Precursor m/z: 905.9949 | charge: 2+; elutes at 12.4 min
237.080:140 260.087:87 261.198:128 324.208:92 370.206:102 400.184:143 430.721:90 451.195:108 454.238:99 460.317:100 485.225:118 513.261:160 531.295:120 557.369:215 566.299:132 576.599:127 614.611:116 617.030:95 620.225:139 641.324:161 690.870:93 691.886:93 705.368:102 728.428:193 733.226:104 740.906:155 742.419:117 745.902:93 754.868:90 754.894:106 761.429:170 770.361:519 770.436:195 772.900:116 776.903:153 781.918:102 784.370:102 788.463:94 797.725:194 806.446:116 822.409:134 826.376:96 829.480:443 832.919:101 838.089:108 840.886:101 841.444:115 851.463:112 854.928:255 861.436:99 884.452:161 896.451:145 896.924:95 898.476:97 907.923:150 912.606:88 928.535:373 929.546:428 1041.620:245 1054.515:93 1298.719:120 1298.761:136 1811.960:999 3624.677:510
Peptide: (cam)-VDQIQEIVTGNPTVIK (0.75); or none of these (0.25)
Neutral mass: 1809.975 Da
Interpreted peaks:
237.080 140 ?
260.087 87 ?
261.198 128 ?
324.208 92 ?
370.206 102 internal QIQ
400.184 143 b(3)
430.721 90 ?
451.195 108 ?
454.238 99 ?
460.317 100 y(4)
485.225 118 ?
513.261 160 b(4)
531.295 120 ?
557.369 215 y(5)
566.299 132 ?
576.599 127 ?
614.611 116 ?
617.030 95 ?
620.225 139 ?
641.324 161 b(5)
690.870 93 ?
691.886 93 ?
705.368 102 ?
728.428 193 y(7)
733.226 104 ?
740.906 155 ?
742.419 117 ?
745.902 93 ?
754.868 90 ?
754.894 106 ?
761.429 170 y(14)-H2O 2+
770.361 519 b(6)
770.436 195 y(14) 2+
772.900 116 ?
776.903 153 ?
781.918 102 ?
784.370 102 ?
788.463 94 ?
797.725 194 ?
806.446 116 ?
822.409 134 ?
826.376 96 ?
829.480 443 y(8)
832.919 101 ?
838.089 108 ?
840.886 101 ?
841.444 115 ?
851.463 112 ?
854.928 255 ?
861.436 99 ?
884.452 161 ?
896.451 145 ?
896.924 95 ?
898.476 97 ?
907.923 150 ?
912.606 88 ?
928.535 373 y(9)
929.546 428 y(9) 13C
1041.620 245 y(10)
1054.515 93 ?
1298.719 120 y(12)
1298.761 136 ?
1811.960 999 ?
3624.677 510 ?

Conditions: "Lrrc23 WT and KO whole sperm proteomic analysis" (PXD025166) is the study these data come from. The sample was prepared from Mus musculus. Recorded for this sample: material: sperm; genotype: wild type; extract: urea lysate, trypsin digest. The protein sample was treated with trypsin for digestion. Acquired on timsTOF Pro.